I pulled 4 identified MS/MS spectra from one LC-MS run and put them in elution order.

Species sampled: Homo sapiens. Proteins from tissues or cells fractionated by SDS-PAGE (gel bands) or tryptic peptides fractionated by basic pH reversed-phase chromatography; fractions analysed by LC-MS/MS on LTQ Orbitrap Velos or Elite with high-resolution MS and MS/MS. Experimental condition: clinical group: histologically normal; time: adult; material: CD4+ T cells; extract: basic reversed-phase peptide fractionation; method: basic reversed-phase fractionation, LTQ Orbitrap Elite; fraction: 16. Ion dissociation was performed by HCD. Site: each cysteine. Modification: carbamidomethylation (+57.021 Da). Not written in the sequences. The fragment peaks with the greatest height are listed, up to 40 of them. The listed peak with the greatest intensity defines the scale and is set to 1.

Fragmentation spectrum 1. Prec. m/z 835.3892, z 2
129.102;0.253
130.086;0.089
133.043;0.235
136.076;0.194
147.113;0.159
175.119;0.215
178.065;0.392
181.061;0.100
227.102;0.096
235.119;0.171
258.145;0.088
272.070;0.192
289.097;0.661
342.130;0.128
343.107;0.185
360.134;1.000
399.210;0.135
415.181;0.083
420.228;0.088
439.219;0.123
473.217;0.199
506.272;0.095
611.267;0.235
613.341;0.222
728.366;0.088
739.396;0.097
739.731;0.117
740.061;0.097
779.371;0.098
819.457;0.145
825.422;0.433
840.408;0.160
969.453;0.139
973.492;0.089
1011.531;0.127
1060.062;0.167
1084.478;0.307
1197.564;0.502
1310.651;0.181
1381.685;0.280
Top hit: CQAILDETKGDYEK
Assignment confidence: 99%
Calculated monoisotopic mass: 1668.7665 Da; Source protein: Annexin A1 (ANXA1, P04083); Stretches of unproven order: C1-Q2, T8-K9, G10-D11, Y12-E13
Marked peaks:
129.102	y1-H2O
130.086	y1-NH3
133.043	a1
136.076	immonium Y
147.113	y1
258.145	y2-H2O
272.070	b2-NH3
289.097	b2
343.107	b3-NH3
360.134	b3
439.219	y3
473.217	b4
611.267	y5
840.408	y7
969.453	y8
1084.478	y9
1197.564	y10
1310.651	y11
1381.685	y12

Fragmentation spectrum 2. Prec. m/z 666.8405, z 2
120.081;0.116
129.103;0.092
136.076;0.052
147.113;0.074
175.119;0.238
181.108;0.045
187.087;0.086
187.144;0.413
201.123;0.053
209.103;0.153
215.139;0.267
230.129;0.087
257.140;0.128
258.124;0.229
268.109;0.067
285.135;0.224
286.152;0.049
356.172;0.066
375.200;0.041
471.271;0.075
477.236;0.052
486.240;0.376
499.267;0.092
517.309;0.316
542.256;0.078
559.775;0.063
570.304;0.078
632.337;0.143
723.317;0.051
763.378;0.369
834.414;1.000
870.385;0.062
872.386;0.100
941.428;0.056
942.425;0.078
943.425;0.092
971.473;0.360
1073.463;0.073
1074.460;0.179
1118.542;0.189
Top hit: TLFHAMDTLQR
Assignment confidence: 99%
Calculated monoisotopic mass: 1331.6656 Da; Source protein: Metastasis-associated protein MTA2 (MTA2, O94776); Stretches of unproven order: T1-L2, T8-Q10
Marked peaks:
120.081	immonium F
175.119	y1
181.108	int. HA-CO
187.144	a2
209.103	int. HA
215.139	b2
257.140	int. FH-CO
285.135	int. FH
286.152	y2-NH3
356.172	int. FHA
471.271	a4
477.236	y8-H2O^2
486.240	y8^2
499.267	b4
517.309	y4
559.775	y9^2
570.304	b5
632.337	y5
763.378	y6
834.414	y7
971.473	y8
1118.542	y9

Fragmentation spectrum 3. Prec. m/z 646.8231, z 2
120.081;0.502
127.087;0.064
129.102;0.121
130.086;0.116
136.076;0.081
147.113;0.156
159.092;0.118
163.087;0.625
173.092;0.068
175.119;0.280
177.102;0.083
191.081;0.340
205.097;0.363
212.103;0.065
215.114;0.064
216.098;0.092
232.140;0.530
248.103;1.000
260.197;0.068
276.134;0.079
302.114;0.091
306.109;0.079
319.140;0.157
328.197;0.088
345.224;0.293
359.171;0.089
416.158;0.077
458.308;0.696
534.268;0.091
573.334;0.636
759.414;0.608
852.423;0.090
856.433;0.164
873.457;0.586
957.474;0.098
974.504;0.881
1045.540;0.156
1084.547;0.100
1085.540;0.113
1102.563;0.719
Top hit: (+43.01)-FGATNWDLIGR
Assignment confidence: 99%
Calculated monoisotopic mass: 1291.6309 Da; Source protein: Protein RCC2 (RCC2, Q9P258); Stretches of unproven order: none
Marked peaks:
120.081	immonium F
159.092	immonium W
163.087	a1
173.092	int. AT
175.119	y1
191.081	b1
215.114	y2-NH3
216.098	int. TN
232.140	y2
248.103	b2
302.114	int. WD
319.140	b3
328.197	y3-NH3
345.224	y3
416.158	int. NWD
458.308	y4
573.334	y5
759.414	y6
856.433	y7-NH3
873.457	y7
957.474	y8-NH3
974.504	y8
1045.540	y9
1084.547	y10-H2O
1085.540	y10-NH3
1102.563	y10

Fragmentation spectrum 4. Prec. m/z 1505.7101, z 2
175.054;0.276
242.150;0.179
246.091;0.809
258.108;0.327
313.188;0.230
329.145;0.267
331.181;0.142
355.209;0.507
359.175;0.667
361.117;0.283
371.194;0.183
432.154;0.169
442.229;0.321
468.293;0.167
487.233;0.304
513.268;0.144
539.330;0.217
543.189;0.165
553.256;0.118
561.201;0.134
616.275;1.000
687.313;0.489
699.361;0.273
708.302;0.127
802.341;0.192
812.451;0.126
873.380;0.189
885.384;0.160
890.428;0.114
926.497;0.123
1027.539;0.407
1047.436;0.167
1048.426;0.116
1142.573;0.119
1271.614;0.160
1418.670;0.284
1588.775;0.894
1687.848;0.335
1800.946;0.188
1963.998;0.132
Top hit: (+43.01)-MALQEACEAYLVGLFEDTNLCAIHAK
Assignment confidence: 99%
Calculated monoisotopic mass: 3009.4035 Da; Source protein: Histone H3.1 (H3C1, P68431); Stretches of unproven order: C7-A9, G13-L14, T18-N19, H24-K26
Marked peaks:
175.054	b1
242.150	int. LQ
246.091	b2
258.108	int. QE
313.188	int. ALQ
329.145	int. QEA
331.181	a3
355.209	y3
359.175	b3
361.117	int. EAC
371.194	int. LQE
432.154	int. ACEA
442.229	int. ALQE
468.293	y4
487.233	b4
539.330	y5
616.275	b5
687.313	b6
699.361	y6
812.451	y7
1027.539	y9
1142.573	y10
1271.614	y11
1418.670	y12
1588.775	y14
1687.848	y15
1800.946	y16
1963.998	y17